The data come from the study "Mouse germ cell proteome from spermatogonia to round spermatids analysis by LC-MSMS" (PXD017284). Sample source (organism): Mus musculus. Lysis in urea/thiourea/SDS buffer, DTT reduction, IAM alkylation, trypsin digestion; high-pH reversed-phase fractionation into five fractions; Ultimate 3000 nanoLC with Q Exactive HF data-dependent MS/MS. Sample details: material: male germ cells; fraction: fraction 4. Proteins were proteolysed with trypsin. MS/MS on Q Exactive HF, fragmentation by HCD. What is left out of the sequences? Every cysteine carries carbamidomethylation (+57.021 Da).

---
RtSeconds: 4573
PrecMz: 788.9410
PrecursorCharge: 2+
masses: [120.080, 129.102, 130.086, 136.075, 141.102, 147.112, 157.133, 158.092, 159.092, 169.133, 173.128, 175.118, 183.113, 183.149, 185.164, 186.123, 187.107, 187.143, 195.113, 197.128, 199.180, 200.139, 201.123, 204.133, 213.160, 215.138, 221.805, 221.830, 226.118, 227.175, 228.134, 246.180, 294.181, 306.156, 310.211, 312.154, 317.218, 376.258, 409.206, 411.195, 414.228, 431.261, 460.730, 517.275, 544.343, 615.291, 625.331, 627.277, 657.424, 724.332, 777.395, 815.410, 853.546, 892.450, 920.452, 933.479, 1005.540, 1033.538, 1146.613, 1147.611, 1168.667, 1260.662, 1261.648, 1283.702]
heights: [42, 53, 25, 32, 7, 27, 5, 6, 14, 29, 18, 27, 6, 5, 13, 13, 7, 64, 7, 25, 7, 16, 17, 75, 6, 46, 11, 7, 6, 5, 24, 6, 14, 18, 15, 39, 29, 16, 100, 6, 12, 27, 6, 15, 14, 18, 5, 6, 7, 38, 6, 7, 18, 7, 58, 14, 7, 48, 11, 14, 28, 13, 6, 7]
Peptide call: PPVDPSMPVILNIGK (secure, 99%)
Mods: none
Elemental formula: C72H121N17O20S
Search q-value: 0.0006
Protein's organism: Mus musculus
Measured neutral mass: 1575.867 Da
Termini: one end was not made by the enzyme
Annotated peaks: y1 147.11 | y2 204.13 | y3 317.22 | y4 431.26 | y5 544.34 | y6 657.42 | y8 853.55 | y11 1168.67 | y12 1283.70 | b2 195.11 | b3 294.18 | b4 409.21 | b7 724.33 | b9 920.45 | b10 1033.54 | b11 1146.61 | b12 1260.66 | y1-18 129.10 | y1-17 130.09 | y2-18 186.12 | y2-17 187.11 | y4-17 414.23 | a10 1005.54 | int. PV-28 169.13 | int. VI-28 185.16 | int. PV 197.13 | int. IL-28 199.18 | int. LN-28 200.14 | int. VI 213.16 | int. IL 227.18 | int. LN 228.13 | int. PVI 310.21 | int. PVD 312.15 | int. PVDPSM 627.28 | b11 M+1 1147.61